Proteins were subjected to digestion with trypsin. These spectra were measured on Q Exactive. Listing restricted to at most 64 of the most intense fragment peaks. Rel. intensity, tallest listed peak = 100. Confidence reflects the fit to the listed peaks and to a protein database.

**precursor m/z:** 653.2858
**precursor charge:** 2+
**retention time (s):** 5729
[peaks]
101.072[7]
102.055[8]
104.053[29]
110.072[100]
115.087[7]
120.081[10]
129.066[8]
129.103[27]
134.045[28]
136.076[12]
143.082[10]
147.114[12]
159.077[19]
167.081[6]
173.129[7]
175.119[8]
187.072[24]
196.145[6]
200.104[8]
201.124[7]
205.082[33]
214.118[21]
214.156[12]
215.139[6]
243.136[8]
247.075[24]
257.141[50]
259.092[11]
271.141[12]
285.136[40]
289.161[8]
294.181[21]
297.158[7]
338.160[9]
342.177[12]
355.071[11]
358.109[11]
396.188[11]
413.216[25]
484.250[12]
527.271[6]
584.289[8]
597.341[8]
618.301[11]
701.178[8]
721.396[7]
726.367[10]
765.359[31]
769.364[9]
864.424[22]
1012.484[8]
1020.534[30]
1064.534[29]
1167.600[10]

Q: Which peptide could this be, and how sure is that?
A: AAAQAALEEMDAD
Assignment confidence: 99%

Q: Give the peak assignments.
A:
- 101.07: imm Q
- 102.06: imm E
- 104.05: imm M
- 115.09: a2
- 134.05: y1
- 143.08: b2
- 187.07: y2-H2O
- 205.08: y2
- 214.12: b3
- 271.14: internal AAQ
- 342.18: b4
- 396.19: b5-NH3
- 413.22: b5
- 484.25: b6
- 597.34: b7
- 726.37: b8

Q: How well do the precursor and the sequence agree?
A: Computed m/z 653.2850, giving +1.2 ppm error.

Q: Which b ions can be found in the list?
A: b2, b3, b4, b5, b6, b7 and b8.

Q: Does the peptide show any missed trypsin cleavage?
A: No missed sites.